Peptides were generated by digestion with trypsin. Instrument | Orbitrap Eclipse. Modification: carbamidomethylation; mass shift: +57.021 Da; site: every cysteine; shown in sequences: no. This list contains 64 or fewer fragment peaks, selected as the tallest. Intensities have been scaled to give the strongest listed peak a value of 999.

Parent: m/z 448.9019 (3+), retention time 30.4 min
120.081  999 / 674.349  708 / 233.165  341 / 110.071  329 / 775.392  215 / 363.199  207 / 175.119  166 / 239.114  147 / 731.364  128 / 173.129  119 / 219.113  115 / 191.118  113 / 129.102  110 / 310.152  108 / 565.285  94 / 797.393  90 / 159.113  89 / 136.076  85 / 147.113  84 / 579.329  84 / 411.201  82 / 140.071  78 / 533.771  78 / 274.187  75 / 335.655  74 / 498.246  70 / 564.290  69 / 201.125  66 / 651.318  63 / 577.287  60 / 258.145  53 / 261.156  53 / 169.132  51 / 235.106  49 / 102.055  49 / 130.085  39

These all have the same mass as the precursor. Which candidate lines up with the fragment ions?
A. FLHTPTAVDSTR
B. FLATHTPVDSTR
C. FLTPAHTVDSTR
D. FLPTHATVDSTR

B - FLATHTPVDSTR. Matched b and y ions by option: 4 for A, 6 for B, 4 for C and 4 for D.

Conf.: near certain
Identified fragments:
110.071	H immonium
120.081	F immonium
175.119	y1
233.165	a2
239.114	internal TH
261.156	b2
310.152	internal ATH
363.199	y3
411.201	internal ATHT
498.246	y9-H2O^2
533.771	y10-H2O^2
577.287	y5
674.349	y6
775.392	y7